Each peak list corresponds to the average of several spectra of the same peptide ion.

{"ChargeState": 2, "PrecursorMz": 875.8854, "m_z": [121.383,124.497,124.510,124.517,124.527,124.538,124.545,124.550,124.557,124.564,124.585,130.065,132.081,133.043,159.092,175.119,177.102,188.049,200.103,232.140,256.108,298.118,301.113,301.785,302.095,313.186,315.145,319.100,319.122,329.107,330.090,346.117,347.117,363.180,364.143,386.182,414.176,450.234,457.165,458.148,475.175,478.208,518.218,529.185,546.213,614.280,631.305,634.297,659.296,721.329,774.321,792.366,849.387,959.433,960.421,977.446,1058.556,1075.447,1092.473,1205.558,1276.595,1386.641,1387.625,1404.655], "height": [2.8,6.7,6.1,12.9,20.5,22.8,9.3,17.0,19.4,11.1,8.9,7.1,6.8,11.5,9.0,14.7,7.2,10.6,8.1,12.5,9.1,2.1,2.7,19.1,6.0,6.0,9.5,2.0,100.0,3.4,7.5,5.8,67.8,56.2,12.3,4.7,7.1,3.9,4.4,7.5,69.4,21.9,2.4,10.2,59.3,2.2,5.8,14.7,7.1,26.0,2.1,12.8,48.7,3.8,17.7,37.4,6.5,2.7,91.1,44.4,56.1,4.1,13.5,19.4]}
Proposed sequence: C[Carbamidomethyl]WQAIDQGASGVDMGR 99%
Modified residues: carbamidomethylation on C1
Elemental formula: C71H111N23O25S2
Intensity explained: 78%
Cleavages seen: 13 of 15
Protein match: 3-hydroxy-5-phosphonooxypentane-2,4-dione thiolase (lsrF, P76143)
Residues whose order the peaks leave open: C1-W2, G11-V12
Peak labels:
319.12 a_2
1092.47 y_11
475.18 b_3
347.12 b_2
546.21 b_4
363.18 y_3
1276.60 y_13
849.39 y_9
1205.56 y_12
977.45 y_10
721.33 y_7
478.21 y_4
1404.66 y_14
960.42 y_10-NH3
175.12 y_1
634.30 y_6
1387.63 y_14-NH3
792.37 y_8
232.14 y_2
133.04 a_1
529.19 b_4-NH3
315.15 int(WQ)
159.09 immonium W
200.10 int(QA)
458.15 b_3-NH3
659.30 b_5
313.19 int(QAI)
631.31 a_5
386.18 int(WQA)
457.17 b_3-H2O
1386.64 y_14-H2O
329.11 b_2-H2O
301.11 int(DQG)
1075.45 y_11-NH3
518.22 a_4
774.32 b_6

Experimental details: Sample source (organism): Escherichia coli. The data were collected using HCD fragmentation.